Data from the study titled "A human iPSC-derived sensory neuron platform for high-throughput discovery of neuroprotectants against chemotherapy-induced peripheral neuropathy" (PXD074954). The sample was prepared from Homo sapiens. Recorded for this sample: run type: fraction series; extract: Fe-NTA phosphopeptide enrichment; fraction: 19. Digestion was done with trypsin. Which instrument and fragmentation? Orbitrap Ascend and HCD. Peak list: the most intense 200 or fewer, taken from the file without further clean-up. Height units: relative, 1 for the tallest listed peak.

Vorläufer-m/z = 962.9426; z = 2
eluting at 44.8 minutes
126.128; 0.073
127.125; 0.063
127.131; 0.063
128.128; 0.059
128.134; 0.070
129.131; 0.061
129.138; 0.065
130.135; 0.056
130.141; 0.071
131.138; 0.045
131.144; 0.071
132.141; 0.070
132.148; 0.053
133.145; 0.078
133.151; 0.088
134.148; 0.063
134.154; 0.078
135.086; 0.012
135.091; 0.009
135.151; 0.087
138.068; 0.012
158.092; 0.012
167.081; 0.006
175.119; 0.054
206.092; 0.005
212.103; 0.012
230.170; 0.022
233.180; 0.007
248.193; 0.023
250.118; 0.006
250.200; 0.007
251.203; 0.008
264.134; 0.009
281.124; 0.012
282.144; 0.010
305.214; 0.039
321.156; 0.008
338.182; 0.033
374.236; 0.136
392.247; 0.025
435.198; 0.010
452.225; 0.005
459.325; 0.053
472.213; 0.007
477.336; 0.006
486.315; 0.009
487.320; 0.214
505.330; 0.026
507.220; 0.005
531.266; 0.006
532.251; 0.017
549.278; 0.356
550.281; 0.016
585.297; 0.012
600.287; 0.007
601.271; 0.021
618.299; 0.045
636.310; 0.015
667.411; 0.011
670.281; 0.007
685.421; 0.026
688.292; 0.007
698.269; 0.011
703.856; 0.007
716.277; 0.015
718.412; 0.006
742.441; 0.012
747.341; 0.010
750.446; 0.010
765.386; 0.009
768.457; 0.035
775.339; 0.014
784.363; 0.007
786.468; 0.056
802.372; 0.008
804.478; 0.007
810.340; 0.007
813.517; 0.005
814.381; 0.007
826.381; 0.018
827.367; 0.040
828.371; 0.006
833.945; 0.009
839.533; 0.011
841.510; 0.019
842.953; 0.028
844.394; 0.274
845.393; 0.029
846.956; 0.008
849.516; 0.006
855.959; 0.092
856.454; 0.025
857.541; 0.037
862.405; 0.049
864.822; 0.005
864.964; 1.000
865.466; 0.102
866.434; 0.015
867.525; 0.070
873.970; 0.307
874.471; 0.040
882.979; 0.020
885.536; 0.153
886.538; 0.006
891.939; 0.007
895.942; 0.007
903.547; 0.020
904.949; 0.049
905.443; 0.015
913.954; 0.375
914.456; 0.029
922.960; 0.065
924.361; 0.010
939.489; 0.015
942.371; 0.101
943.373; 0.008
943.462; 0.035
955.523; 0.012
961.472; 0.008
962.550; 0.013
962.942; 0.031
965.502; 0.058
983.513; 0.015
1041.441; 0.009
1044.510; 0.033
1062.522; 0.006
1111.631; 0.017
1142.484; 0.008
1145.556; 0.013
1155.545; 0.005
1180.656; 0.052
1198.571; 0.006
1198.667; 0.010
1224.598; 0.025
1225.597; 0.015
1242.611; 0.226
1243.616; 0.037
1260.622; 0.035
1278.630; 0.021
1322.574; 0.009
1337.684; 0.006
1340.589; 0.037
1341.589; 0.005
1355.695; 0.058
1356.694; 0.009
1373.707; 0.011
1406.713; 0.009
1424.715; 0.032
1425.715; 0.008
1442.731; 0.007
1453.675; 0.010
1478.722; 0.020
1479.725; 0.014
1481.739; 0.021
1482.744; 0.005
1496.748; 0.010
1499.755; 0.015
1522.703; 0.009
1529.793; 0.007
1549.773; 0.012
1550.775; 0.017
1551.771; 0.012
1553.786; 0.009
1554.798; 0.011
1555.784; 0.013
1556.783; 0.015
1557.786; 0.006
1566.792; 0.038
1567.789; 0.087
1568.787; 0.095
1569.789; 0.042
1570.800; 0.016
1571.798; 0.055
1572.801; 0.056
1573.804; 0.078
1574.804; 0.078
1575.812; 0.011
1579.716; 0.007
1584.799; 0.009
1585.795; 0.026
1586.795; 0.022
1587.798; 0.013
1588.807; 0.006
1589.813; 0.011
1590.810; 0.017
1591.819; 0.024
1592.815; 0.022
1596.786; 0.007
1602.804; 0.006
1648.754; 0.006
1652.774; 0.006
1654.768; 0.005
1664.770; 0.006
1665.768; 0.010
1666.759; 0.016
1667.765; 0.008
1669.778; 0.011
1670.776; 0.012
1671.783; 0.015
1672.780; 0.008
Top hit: (tmtpro)-S(ph)LPTTVPES(ph)PNYR
Confidence in the match: very high
Elemental formula: C72[13C]7H128N18[15N]2O31P2
Theoretical neutral mass: 1923.8705 Da
Precursor error: +0.1 ppm
Explained intensity: 49%
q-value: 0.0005
Taxon: Homo sapiens
Neutral mass: 1923.871 Da
Order not fixed by the main ion series: P3-T4, P7-E8
Fragment annotation: reporter (126.128); reporter (127.125); reporter (127.131); reporter (128.128); reporter (128.134); reporter (129.131); reporter (129.138); reporter (130.135); reporter (130.141); reporter (131.138); reporter (131.144); reporter (132.141); reporter (132.148); reporter (133.145); reporter (133.151); reporter (134.148); reporter (134.154); reporter (135.151); y1-NH3 (158.092); y1 (175.119); internal PN (212.103); whole tag (305.214); y2-NH3 (321.156); y2 (338.182); y3-NH3 (435.198); y3 (452.225); b1 (472.213); b2-H3PO4 (487.320); y4-H2O (531.266); y4-NH3 (532.251); y4 (549.278); y4 M+1 (550.281); b2 (585.297); y5-H3PO4 (618.299); b4-H3PO4 (685.421); y5-H2O (698.269); y5 (716.277); y6-H3PO4 (747.341); b4-H2O (765.386); b5-H3PO4 (786.468); y7-H3PO4 (844.394); y7-H3PO4 M+1 (845.393); b5-H2O (866.434); b6-H3PO4 (885.536); b6-H3PO4 M+1 (886.538); precursor-H3PO4(2+) (913.954); precursor-H3PO4(2+) M+1 (914.456); y7-H2O (924.361); y7 (942.371); y7 M+1 (943.373); y8-H3PO4 (943.462); a6 (955.523); precursor(2+) (962.942); b6-H2O (965.502); b6 (983.513); y8 (1041.441); y9-H3PO4 (1044.510); b8-H3PO4 (1111.631); y9 (1142.484); y10-H3PO4 (1145.556); y11-H3PO4 (1242.611); y11-H3PO4 M+1 (1243.616); b9-H3PO4 (1278.630); y11-H2O (1322.574); y11 (1340.589); y11 M+1 (1341.589); y12-H3PO4 (1355.695); y12-H3PO4 M+1 (1356.694); y12 (1453.675); b12-H3PO4 (1652.774)